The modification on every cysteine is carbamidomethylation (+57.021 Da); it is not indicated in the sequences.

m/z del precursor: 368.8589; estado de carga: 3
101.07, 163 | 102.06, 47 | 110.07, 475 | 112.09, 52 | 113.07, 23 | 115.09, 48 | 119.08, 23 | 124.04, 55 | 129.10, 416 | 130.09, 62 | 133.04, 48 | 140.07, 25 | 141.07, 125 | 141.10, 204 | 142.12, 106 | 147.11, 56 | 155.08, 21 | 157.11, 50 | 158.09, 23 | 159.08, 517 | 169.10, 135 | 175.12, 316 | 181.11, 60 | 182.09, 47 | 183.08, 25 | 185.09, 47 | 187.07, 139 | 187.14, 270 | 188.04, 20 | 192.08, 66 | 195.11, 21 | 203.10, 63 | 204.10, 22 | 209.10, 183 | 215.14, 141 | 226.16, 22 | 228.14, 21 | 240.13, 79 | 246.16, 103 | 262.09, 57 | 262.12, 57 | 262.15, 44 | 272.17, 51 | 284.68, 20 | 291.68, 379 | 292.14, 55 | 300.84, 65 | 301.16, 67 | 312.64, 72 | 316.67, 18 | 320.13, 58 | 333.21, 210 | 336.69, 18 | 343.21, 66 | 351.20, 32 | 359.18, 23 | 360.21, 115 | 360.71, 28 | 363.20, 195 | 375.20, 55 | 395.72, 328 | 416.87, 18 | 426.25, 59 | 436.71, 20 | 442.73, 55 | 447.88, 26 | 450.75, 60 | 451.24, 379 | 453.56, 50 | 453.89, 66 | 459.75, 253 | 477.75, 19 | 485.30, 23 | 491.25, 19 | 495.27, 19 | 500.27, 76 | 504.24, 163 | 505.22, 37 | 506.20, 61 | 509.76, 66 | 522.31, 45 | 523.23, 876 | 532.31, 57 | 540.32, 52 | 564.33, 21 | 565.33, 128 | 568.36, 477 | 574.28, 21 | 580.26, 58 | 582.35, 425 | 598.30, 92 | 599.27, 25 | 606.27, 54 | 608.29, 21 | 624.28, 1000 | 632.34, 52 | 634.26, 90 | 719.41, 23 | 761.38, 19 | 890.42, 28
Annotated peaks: 175.12: y1 +R; 272.17: y2 +P; 485.30: y4 +GR; 582.35: y5 +P; 291.68: y5^2; 719.41: y6 +H; 360.21: y6^2; 395.72: y7^2 +A; 459.75: y8^2 +Q; 495.27: y9^2 +A; 187.07: b2 +DA; 523.23: b5 +QAH; 262.12: b5^2; 157.11: y1-18; 158.09: y1-17; 565.33: y5-17; 451.24: y8-17^2; 505.22: b5-18; 506.20: b5-17; 159.08: a2; 155.08: PG internal; 181.11: AH-28 internal; 209.10: AH internal; 292.14: HPG internal; 101.07: imm Q; 110.07: imm H; 112.09: imm R-17
Likeliest peptide: DAQAHPGRPR (confidence 0.99)
Monoisotopic mass: 1103.5584 Da
Backbone bonds with an ion: 8 of 9
Organism: Homo sapiens
Order taken from the database: G7-R8
Likely interfering peptide: VQTEKEEKEEAR/4 at m/z 369.69, with 228.14: b2; 246.16: y2; 375.20: y3; 504.24: y4; 632.34: y5; 761.38: y6; 890.42: y7

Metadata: The sample comes from Homo sapiens. Proteins were digested with trypsin. The peptide ions were fragmented by HCD.